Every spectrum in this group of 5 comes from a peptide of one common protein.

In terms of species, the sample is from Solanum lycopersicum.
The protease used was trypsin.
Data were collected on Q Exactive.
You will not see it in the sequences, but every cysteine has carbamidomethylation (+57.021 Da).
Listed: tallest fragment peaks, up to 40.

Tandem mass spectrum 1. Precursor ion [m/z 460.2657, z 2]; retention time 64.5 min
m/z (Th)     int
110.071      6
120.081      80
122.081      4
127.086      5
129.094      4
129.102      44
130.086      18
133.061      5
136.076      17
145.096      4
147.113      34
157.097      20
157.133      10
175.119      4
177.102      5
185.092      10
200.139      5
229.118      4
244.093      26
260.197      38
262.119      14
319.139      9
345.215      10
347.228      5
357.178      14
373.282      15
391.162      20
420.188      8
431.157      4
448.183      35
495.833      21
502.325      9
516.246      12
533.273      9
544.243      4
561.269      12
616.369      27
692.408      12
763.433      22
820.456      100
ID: VGFNEILK (prob. 99%)
Marked peaks: 147.11 [y1 +K] | 260.20 [y2 +L] | 373.28 [y3 +I] | 502.33 [y4 +E] | 616.37 [y5 +N] | 763.43 [y6 +F] | 820.46 [y7 +G] | 157.10 [b2 +VG] | 130.09 [y1-NH3] | 129.10 [a2] | 244.09 [int NE] | 262.12 [int FN] | 319.14 [int GFN] | 357.18 [int NEI] | 391.16 [int FNE] | 448.18 [int GFNE] | 120.08 [imm F]

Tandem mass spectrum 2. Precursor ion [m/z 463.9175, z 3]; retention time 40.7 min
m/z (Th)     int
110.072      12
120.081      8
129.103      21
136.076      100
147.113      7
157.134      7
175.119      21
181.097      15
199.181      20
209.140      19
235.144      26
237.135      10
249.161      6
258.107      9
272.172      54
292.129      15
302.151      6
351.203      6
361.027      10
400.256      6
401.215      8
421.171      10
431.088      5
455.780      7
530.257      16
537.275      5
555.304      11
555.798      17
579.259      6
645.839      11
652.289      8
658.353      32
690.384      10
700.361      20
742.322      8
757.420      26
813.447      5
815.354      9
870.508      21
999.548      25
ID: VYQELVKEEPR (prob. 99%)
Marked peaks: 175.12 [y1 +R] | 272.17 [y2 +P] | 401.22 [y3 +E] | 530.26 [y4 +E] | 658.35 [y5 +K] | 757.42 [y6 +V] | 870.51 [y7 +L] | 999.55 [y8 +E] | 645.84 [y10++ +YQ] | 555.30 [y9-H2O++] | 555.80 [y9-NH3++] | 235.14 [a2] | 258.11 [int QE] | 292.13 [int YQ] | 421.17 [int YQE] | 136.08 [imm Y]

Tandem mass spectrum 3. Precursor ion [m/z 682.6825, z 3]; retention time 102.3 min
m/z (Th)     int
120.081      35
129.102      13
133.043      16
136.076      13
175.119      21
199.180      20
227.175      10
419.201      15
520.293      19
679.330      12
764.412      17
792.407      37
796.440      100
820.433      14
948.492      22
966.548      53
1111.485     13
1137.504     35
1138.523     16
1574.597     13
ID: DFRPYLCQGIIYTLMR (prob. 99%)
Marked peaks: 175.12 [y1 +R] | 520.29 [y4 +TLM] | 796.44 [y6 +IY] | 966.55 [y8 +GI] | 419.20 [b3 +DFR] | 679.33 [b5 +PY] | 792.41 [b6 +L] | 1137.50 [b9 +CQG] | 764.41 [a6] | 199.18 [int II-CO] | 227.18 [int II] | 120.08 [imm F] | 133.04 [imm C(cam)] | 136.08 [imm Y]

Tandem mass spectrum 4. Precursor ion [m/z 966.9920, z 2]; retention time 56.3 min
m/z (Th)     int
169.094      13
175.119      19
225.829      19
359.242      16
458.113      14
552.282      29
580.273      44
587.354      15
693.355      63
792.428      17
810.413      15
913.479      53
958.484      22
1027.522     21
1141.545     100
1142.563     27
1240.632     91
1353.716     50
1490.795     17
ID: AIEEHLVNNPNDVEALR (prob. 99%)
Marked peaks: 175.12 [y1 +R] | 359.24 [y3 +AL] | 587.35 [y5 +VE] | 913.48 [y8 +PND] | 1027.52 [y9 +N] | 1240.63 [y11 +VN] | 1353.72 [y12 +L] | 810.41 [y14++ +EH] | 580.27 [b5] | 693.36 [b6 +L] | 792.43 [b7 +V] | 552.28 [a5] | 958.48 [prec-NH3++]

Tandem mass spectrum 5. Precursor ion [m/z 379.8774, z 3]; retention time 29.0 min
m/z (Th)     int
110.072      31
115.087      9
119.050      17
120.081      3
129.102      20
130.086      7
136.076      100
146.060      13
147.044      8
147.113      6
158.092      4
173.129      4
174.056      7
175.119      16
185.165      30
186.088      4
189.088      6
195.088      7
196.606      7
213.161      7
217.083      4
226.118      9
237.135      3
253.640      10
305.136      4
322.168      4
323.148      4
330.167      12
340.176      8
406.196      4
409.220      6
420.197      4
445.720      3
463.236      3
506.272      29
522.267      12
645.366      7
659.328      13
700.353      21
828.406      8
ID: LVPQGHPYAR (prob. 99%)
Marked peaks: 175.12 [y1 +R] | 409.22 [y3 +YA] | 506.27 [y4 +P] | 253.64 [y4++] | 322.17 [y5++ +H] | 700.35 [y6 +G] | 828.41 [y7 +Q] | 463.24 [y8++ +P] | 213.16 [b2 +LV] | 158.09 [y1-NH3] | 406.20 [y7-NH3++] | 185.17 [a2] | 186.09 [int QG] | 195.09 [int GH] | 226.12 [int PQ] | 323.15 [int QGH] | 420.20 [int PQGH] | 110.07 [imm H] | 136.08 [imm Y]

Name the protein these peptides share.
Uncharacterized protein (A0A3Q7HVH2).

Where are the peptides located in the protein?
AIEEHLVNNPNDVEALR (18-34), VGFNEILK (85-92), VYQELVKEEPR (163-173), DFRPYLCQGIIYTLMR (174-189), LVPQGHPYAR (204-213).

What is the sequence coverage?
26%, that is 62 of 238 residues.